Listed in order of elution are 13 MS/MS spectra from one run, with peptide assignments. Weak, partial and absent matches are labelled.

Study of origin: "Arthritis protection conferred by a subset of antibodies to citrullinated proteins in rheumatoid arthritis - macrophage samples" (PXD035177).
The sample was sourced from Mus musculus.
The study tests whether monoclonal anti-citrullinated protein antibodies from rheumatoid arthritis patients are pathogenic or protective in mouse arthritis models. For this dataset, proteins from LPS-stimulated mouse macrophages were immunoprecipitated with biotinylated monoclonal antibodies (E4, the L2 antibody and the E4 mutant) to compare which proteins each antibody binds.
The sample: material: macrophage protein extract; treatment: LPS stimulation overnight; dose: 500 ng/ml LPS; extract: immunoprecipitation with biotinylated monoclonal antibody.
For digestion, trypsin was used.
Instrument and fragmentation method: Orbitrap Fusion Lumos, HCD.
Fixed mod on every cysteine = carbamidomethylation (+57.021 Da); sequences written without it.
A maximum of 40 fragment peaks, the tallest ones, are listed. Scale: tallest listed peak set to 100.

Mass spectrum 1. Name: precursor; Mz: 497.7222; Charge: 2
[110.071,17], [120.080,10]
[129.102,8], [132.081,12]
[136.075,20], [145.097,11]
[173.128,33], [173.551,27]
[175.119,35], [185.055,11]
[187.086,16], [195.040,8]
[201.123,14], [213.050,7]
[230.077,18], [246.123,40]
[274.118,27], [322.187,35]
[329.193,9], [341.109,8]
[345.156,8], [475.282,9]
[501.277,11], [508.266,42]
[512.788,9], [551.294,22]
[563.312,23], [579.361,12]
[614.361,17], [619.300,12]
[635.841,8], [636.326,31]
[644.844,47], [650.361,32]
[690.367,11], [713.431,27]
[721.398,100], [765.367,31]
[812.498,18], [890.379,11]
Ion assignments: 175.119: y1, 322.187: y2, 508.266: y3, 636.326: y4, 765.367: y5, 230.077: b2, 619.300: y4-17, 213.050: b2-17, 341.109: b3-18, 120.080: F immonium
Possible identities:
- DNEQWFR (prob. 99%)
Calculated monoisotopic mass: 993.4304 Da | Share of listed intensity explained: 27% | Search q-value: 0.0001 | Order not shown by the fragments: D1-N2
Probable co-eluting peptide: SWAVQTFR [z=2] - 274.118: b2, 345.156: b3, 551.294: y4, 650.361: y5, 721.398: y6

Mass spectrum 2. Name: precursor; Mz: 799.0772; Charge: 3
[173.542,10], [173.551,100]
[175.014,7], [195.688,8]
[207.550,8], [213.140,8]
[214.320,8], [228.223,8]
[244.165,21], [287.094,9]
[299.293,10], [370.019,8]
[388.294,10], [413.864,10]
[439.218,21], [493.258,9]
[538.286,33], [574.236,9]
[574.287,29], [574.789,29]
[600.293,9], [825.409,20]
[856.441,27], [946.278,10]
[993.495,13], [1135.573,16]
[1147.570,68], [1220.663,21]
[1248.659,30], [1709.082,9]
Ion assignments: 600.293: y5, 825.409: y7, 993.495: y9, 1147.570: y11, 574.287: y11(2+), 1135.573: b11, 1248.659: b12, 1220.663: a12, 574.789: y11(2+) iso1
Possible identities:
- LSRPSYGSISSLPGPAPQPAPCR (prob. 60%)

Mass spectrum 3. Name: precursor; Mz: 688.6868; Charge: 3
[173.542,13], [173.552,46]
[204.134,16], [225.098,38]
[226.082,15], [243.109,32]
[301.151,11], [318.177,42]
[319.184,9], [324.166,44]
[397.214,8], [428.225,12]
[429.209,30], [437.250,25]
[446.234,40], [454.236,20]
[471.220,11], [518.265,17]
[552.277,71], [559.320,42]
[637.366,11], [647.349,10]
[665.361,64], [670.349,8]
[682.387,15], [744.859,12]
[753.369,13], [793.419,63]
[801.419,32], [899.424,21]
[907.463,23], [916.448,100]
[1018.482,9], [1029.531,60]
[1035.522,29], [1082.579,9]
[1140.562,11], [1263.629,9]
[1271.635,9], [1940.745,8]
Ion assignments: 204.134: y2, 318.177: y3, 446.234: y4, 559.320: y5, 801.419: y7, 916.448: y8, 1029.531: y9, 1271.635: y11, 225.098: b2, 324.166: b3, 437.250: b4, 552.277: b5, 665.361: b6, 793.419: b7, 397.214: b7(2+), 907.463: b8, 454.236: b8(2+), 1035.522: b9, 518.265: b9(2+), 1263.629: b11, 753.369: b13(2+), 301.151: y3-17, 428.225: y4-18, 429.209: y4-17, 670.349: y6-17, 899.424: y8-17, 1140.562: y10-17, 647.349: b6-18, 744.859: b13-17(2+), 637.366: a6, 243.109: internal QN, 471.220: internal DLQN
Possible identities:
- SHVLDLQNQLDNQIQNGK (prob. 99%)
Calculated monoisotopic mass: 2063.0396 Da | Share of listed intensity explained: 88% | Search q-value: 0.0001 | Protein match: Interferon-induced very large GTPase 1 (Gvin1, Q80SU7) | Taxon: Mus musculus | Order not shown by the fragments: S1-H2, N12-Q13, G17-K18

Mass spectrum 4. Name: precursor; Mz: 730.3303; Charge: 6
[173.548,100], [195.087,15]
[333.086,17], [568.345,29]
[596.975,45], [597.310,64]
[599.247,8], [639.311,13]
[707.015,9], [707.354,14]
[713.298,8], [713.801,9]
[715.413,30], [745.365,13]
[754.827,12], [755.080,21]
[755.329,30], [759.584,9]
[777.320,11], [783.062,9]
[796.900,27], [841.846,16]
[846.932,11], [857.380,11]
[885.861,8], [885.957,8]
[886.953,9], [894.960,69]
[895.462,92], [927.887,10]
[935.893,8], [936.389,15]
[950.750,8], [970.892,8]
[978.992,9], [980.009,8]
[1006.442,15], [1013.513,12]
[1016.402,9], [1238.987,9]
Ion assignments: 1013.513: y9, 796.900: y15(2+), 894.960: y17(2+), 596.975: y17(3+), 980.009: y19(2+), 707.015: y20(3+), 745.365: y21(3+), 783.062: y22(3+), 195.087: b2, 599.247: b11(2+), 713.298: b13(2+), 777.320: b14(2+), 841.846: b15(2+), 935.893: b17(2+), 885.957: y17-18(2+), 333.086: internal DCG, 597.310: y17(3+) iso1, 707.354: y20(3+) iso1, 713.801: b13(2+) iso1, 895.462: y17(2+) iso1, 936.389: b17(2+) iso1
Possible identities:
- GHPCSVGECGRPMQESTCLDCGLPVGGLNHTPHEGFSAIR (prob. 90%)
Calculated monoisotopic mass: 4375.9402 Da | Share of listed intensity explained: 58% | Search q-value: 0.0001 | Order not shown by the fragments: G1-H2, P3-R11, P12-M13, S16-T17, G22-L23, P24-V25, G26-T31, P32-R40

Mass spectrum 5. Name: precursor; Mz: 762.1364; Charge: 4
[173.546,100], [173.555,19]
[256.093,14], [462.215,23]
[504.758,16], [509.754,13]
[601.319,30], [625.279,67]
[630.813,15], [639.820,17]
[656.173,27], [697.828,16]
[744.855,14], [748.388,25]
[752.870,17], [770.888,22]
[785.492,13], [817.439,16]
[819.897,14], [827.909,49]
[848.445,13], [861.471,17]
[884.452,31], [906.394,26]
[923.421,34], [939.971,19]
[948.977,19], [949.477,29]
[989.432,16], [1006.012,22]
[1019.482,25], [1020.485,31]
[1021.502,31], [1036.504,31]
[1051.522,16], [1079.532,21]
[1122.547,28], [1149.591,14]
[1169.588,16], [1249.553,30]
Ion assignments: 817.439: y7, 1169.588: y10, 770.888: y14(2+), 827.909: y15(2+), 884.452: y16(2+), 948.977: y17(2+), 923.421: b9, 462.215: b9(2+), 1036.504: b10, 1149.591: b11, 639.820: b12(2+), 1051.522: y9-17, 939.971: y17-18(2+), 256.093: b3-17, 906.394: b9-17, 1019.482: b10-17, 509.754: b10-18(2+), 630.813: b12-18(2+), 949.477: y17(2+) iso1, 1020.485: b10-17 iso1
Possible identities:
- QGSLHVGDEILEINGTNVTNHSVDQLQK (prob. 90%)
Calculated monoisotopic mass: 3044.5163 Da | Share of listed intensity explained: 46% | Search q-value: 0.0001 | Protein match: 55 kDa erythrocyte membrane protein (Mpp1, P70290) | Taxon: Mus musculus | Order not shown by the fragments: Q1-E9, G15-V18, T19-H21, S22-K28

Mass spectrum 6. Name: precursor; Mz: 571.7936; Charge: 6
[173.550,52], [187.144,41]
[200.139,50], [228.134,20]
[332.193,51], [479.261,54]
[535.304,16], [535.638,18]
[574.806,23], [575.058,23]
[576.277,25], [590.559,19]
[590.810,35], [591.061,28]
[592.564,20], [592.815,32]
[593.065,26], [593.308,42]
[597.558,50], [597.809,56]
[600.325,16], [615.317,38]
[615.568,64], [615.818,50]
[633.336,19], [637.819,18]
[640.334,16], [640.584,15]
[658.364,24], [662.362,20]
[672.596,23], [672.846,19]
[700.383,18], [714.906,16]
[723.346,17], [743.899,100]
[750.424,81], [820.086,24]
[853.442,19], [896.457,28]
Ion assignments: 332.193: y3, 479.261: y4, 593.308: y5, 535.304: b14(3+), 820.086: b21(3+), 576.277: y5-17, 723.346: y6-17, 535.638: b14(3+) iso1
Possible identities:
- ISKEVLADRPLFPHVLCHNCAVEFNFGQK (prob. 60%)

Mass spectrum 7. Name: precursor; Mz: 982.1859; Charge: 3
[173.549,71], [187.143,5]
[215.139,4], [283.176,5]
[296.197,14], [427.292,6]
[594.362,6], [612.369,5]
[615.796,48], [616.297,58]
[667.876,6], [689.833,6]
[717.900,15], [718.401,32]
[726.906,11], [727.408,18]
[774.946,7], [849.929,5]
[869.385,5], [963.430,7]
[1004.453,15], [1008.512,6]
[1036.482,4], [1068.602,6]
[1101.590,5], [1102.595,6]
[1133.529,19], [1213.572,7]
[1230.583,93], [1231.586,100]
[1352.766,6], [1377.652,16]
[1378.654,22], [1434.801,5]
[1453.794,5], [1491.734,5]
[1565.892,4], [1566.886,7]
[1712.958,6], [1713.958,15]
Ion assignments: 1068.602: y10, 1453.794: y13, 727.408: y13(2+), 1566.886: y14, 1713.958: y15, 1231.586: b11, 1378.654: b12, 1491.734: b13, 718.401: y13-18(2+), 774.946: y14-18(2+), 1213.572: b11-18
Possible identities:
- NYGLVPEEDITFIKEQIM[+15.9949]GPPITPVK (prob. 60%)

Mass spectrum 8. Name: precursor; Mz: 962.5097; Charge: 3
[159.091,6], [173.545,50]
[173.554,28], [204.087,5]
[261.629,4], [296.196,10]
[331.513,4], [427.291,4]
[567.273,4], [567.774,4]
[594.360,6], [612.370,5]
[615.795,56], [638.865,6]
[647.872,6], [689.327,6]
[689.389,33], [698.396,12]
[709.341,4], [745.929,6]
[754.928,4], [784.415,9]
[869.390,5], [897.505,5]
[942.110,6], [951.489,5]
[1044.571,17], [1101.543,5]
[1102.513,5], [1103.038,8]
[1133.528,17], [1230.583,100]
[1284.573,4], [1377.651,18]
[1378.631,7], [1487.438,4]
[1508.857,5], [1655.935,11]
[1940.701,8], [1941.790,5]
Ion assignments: 1133.528: y10, 567.273: y10(2+), 1230.583: y11, 615.795: y11(2+), 1377.651: y12, 689.327: y12(2+), 427.291: b4, 612.370: b6, 647.872: b13(2+), 698.396: b14(2+), 1508.857: b15, 1655.935: b16, 296.196: b3-18, 594.360: b6-18, 638.865: b13-18(2+), 689.389: b14-18(2+), 745.929: b15-18(2+), 567.774: y10(2+) iso1
Possible identities:
- LTVLGQPKSSPSVTLFPPSSEELETNK (prob. 90%)
Calculated monoisotopic mass: 2884.5070 Da | Share of listed intensity explained: 61% | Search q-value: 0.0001 | Order not shown by the fragments: L1-L4, G5-Q6, P7-V13, P18-K27

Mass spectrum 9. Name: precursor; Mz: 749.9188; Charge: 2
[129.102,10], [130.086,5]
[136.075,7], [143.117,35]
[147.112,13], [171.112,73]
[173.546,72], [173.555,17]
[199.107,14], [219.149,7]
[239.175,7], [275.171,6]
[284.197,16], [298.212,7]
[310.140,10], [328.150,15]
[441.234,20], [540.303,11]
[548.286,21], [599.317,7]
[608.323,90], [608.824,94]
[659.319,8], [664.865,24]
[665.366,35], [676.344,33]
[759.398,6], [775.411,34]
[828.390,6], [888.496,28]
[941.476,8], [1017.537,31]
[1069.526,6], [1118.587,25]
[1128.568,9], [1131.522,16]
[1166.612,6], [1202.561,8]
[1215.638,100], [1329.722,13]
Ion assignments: 147.112: y1, 275.171: y2, 548.286: y4, 676.344: y5, 775.411: y6, 888.496: y7, 1017.537: y8, 1118.587: y9, 1215.638: y10, 608.323: y10(2+), 664.865: y11(2+), 171.112: b2, 284.197: b3, 129.102: y1-18, 130.086: y1-17, 659.319: y5-17, 599.317: y10-18(2+), 143.117: a2, 199.107: internal PT, 310.140: internal PTE-18, 328.150: internal PTE, 441.234: internal LPTE, 540.303: internal PTELV, 608.824: y10(2+) iso1, 665.366: y11(2+) iso1
Possible identities:
- AVLPTELVQCLQK (prob. 99%)
Calculated monoisotopic mass: 1497.8225 Da | Share of listed intensity explained: 80% | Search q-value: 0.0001 | Protein match: Ubl carboxyl-terminal hydrolase 18 (Usp18, Q9WTV6) | Taxon: Mus musculus | Order not shown by the fragments: A1-V2, C10-L11

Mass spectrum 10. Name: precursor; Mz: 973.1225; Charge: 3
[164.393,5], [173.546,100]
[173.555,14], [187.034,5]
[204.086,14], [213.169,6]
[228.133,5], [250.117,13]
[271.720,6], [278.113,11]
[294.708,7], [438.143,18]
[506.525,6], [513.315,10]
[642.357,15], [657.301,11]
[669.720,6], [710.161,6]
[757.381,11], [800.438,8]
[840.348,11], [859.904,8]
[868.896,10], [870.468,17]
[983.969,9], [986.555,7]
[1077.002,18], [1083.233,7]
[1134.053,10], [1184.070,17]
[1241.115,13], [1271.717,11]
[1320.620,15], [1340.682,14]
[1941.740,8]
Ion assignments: 513.315: y4, 642.357: y5, 757.381: y6, 870.468: y7, 1340.682: y12, 983.969: y17(2+), 1077.002: y18(2+), 1184.070: y20(2+), 1320.620: y22(2+), 278.113: b2, 438.143: b3, 250.117: a2
Possible identities:
- NYCLTLWCEHTVGDQGLIDEPIQR (prob. 90%)
Calculated monoisotopic mass: 2916.3535 Da | Share of listed intensity explained: 37% | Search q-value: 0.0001 | Protein match: Neutrophil cytosol factor 2 (Ncf2, O70145) | Taxon: Mus musculus | Order not shown by the fragments: N1-Y2, T5-L6, C8-V12, G13-L17, P21-R24

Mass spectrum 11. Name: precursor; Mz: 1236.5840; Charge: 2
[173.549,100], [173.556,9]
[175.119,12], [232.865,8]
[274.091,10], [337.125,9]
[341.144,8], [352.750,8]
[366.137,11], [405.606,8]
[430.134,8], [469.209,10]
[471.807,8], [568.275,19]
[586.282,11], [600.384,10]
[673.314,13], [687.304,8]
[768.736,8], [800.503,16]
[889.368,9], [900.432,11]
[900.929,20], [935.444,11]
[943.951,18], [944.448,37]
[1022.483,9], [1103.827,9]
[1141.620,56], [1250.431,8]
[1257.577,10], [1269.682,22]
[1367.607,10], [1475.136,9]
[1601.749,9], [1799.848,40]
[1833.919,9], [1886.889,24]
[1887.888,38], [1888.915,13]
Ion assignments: 175.119: y1, 600.384: y5, 800.503: y7, 1141.620: y10, 1269.682: y12, 1601.749: y15, 1799.848: y17, 900.432: y17(2+), 1886.889: y18, 943.951: y18(2+), 586.282: b7, 673.314: b8, 935.444: y18-17(2+), 341.144: b4-18, 469.209: b6-18, 568.275: b7-18, 900.929: y17(2+) iso1, 944.448: y18(2+) iso1, 1887.888: y18 iso1
Possible identities:
- GATEAGVSPTGCDGAPEDSLAQLLR (prob. 90%)
Calculated monoisotopic mass: 2471.1598 Da | Share of listed intensity explained: 58% | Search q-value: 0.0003 | Protein match: Ras GTPase-activating protein 4 (Rasa4, Q6PFQ7) | Taxon: Mus musculus | Order not shown by the fragments: G1-V7, P9-T10, G11-D13, G14-A15, P16-D18, S19-L20, A21-L24

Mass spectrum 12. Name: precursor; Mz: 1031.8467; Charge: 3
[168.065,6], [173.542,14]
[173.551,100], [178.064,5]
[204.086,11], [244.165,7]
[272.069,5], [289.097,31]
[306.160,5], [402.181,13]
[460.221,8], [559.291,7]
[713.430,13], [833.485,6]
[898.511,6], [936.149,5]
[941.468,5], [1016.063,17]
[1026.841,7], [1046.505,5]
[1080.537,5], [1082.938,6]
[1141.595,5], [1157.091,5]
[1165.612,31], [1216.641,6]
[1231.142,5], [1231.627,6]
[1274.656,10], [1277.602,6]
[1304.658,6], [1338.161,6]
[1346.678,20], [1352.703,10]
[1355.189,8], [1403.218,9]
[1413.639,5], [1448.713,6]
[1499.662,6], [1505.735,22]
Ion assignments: 1352.703: y11, 1016.063: y17(2+), 1165.612: y20(2+), 1231.142: y21(2+), 1274.656: y22(2+), 1346.678: y24(2+), 1403.218: y25(2+), 289.097: b2, 402.181: b3, 1157.091: y20-17(2+), 1338.161: y24-17(2+), 272.069: b2-17
Possible identities:
- CQIGSSMPSDPVQLQIHNDWLLLQASR (prob. 90%)
Calculated monoisotopic mass: 3092.5172 Da | Share of listed intensity explained: 35% | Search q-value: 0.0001 | Protein match: High affinity immunoglobulin gamma Fc receptor I (Fcgr1, P26151) | Taxon: Mus musculus | Order not shown by the fragments: C1-Q2, G4-S5, P8-D10, P11-I16, H17-R27

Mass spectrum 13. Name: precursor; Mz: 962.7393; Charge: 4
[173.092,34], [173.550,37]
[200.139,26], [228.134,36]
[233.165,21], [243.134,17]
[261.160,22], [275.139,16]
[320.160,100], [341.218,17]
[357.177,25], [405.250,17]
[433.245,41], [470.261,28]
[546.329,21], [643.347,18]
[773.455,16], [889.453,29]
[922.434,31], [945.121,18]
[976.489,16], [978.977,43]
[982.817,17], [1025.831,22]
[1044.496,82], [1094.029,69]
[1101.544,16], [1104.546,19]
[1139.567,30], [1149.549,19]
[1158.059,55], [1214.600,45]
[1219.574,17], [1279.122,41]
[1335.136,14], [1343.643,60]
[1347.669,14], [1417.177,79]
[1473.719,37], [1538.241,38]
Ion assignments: 889.453: y8, 976.489: y9, 1104.546: y10, 1219.574: y11, 1347.669: y12, 922.434: y16(2+), 978.977: y17(2+), 1044.496: y18(2+), 1094.029: y19(2+), 1158.059: y20(2+), 1214.600: y21(2+), 1279.122: y22(2+), 1343.643: y23(2+), 1417.177: y24(2+), 945.121: y24(3+), 1473.719: y25(2+), 982.817: y25(3+), 1538.241: y26(2+), 1025.831: y26(3+), 1101.544: y28(3+), 173.092: b2, 320.160: b3, 433.245: b4, 546.329: b5, 773.455: b7, 1149.549: y20-17(2+), 1335.136: y23-17(2+), 643.347: b6-17, 405.250: a4, 200.139: internal LN-28, 228.134: internal LN, 233.165: internal FL-28, 243.134: internal IE, 261.160: internal FL, 341.218: internal LLN, 357.177: internal NIE, 470.261: internal LNIE
Possible identities:
- TAFLLNIELFEELQVMLTEEHKDQSPSQMASLR (prob. 99%)
Calculated monoisotopic mass: 3846.9172 Da | Share of listed intensity explained: 94% | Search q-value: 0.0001 | Protein match: Heme oxygenase 1 (Hmox1, P14901) | Taxon: Mus musculus | Order not shown by the fragments: T1-A2, N6-I7, T18-H21, P26-R33